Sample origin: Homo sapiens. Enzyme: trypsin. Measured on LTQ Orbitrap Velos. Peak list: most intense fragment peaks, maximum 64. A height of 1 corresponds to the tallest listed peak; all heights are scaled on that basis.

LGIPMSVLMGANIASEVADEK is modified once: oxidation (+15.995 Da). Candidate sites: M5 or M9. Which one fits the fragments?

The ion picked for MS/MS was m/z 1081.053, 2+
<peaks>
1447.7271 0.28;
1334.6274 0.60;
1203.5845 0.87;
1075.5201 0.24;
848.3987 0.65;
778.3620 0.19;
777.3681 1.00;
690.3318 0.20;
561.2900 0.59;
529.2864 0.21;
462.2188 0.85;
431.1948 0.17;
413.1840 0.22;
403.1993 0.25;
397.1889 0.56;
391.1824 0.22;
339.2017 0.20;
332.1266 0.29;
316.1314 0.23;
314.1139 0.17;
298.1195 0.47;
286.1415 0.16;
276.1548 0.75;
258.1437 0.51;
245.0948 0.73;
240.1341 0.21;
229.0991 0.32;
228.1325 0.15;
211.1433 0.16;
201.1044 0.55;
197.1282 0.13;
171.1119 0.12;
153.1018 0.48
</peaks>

The site of modification is M5; the peptide is LGIPM(+15.99)SVLMGANIASEVADEK. The signal assigned to y13 at 1334.6274 and y14 at 1447.7271 is compatible with M5 and not with M9.

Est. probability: 90%
Annotation:
* 153.10 = b2-H2O
* 171.11 = b2
* 211.14 = IP internal
* 228.13 = NI internal
* 245.09 = PM(+15.99) internal
* 258.14 = y2-H2O
* 276.15 = y2
* 286.14 = VAD internal
* 332.13 = PM(+15.99)S internal
* 391.18 = y3
* 431.19 = PM(+15.99)SV internal
* 462.22 = y4
* 561.29 = y5
* 690.33 = y6
* 777.37 = y7
* 848.40 = y8
* 1075.52 = y10
* 1203.58 = y12
* 1334.63 = y13
* 1447.73 = y14